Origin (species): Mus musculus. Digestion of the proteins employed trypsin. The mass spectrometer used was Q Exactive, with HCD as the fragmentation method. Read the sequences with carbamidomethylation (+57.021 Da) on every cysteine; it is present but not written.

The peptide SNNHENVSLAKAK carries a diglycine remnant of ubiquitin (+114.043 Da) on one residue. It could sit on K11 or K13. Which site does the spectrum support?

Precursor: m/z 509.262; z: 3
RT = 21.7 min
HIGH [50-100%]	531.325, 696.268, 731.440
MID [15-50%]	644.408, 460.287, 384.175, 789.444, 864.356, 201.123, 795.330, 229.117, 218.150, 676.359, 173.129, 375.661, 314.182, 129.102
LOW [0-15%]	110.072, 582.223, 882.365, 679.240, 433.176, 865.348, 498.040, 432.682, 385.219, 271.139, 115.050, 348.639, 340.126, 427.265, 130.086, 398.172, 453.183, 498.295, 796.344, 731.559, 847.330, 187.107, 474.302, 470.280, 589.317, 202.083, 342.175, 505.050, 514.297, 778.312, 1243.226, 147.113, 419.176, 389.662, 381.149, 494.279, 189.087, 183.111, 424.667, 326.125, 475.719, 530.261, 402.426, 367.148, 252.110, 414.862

y1 at 147.113 and y2 at 218.150 will fit K11 but will not fit K13. K11 is the site: SNNHENVSLAK[GG]AK.

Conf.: 0.99
Assigned peaks: 110.072 -> immonium H; 129.102 -> y1-H2O; 130.086 -> y1-NH3; 147.113 -> y1; 187.107 -> internal VS; 201.123 -> y2-NH3; 202.083 -> b2; 218.150 -> y2; 252.110 -> internal NH; 314.182 -> internal AK[GG]; 340.126 -> b6-NH3^2+; 348.639 -> b6^2+; 381.149 -> internal NHE; 385.219 -> internal AK[GG]A; 389.662 -> b7-NH3^2+; 398.172 -> b7^2+; 427.265 -> internal LAK[GG]; 432.682 -> b8-H2O^2+; 433.176 -> b8-NH3^2+; 453.183 -> b4; 460.287 -> y3; 514.297 -> y4-NH3; 531.325 -> y4; 582.223 -> b5; 644.408 -> y5; 679.240 -> b6-NH3; 696.268 -> b6; 731.440 -> y6; 778.312 -> b7-NH3; 795.330 -> b7; 864.356 -> b8-H2O; 865.348 -> b8-NH3; 882.365 -> b8